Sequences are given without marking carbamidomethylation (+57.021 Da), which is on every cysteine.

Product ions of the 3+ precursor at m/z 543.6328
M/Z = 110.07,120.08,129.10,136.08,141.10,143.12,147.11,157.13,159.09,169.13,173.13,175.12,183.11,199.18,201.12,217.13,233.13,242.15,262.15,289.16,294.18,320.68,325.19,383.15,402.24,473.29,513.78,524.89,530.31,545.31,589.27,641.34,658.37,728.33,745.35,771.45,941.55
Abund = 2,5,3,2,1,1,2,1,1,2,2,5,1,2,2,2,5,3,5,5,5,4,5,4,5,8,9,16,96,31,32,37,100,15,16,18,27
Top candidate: M(+15.99)IDNVVGLIQGALNR [99%]
PTMs: oxidation on M1
Error: +3.1 ppm
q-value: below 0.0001
Species: Toxoplasma gondii
Residues the ladder does not order: M1-V5
Identified fragments:
y1 175.12
a2 233.13
IQ internal 242.15
y2 289.16
y3 402.24
y4 473.29
y5 530.31
b5 589.27
y6-NH3 641.34
y6 658.37
b7-NH3 728.33
b7 745.35
y7 771.45
y9 941.55

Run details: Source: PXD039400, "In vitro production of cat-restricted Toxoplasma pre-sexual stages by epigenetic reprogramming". Species listed for the study: Homo sapiens and Toxoplasma gondii RH. Conditions of this sample: strain: RH AP2XII-1 mAID / AP2XI-2 mAID; material: infected human foreskin fibroblast cells; genotype: AP2XII-1 and AP2XI-2 conditional double knockdown (auxin-inducible degron); treatment: indole-3-acetic acid (AP2 depletion); time: 48 h; medium: DMEM with 10% fetal bovine serum. Enzyme used for proteolysis: trypsin. The instrument was Q Exactive HF.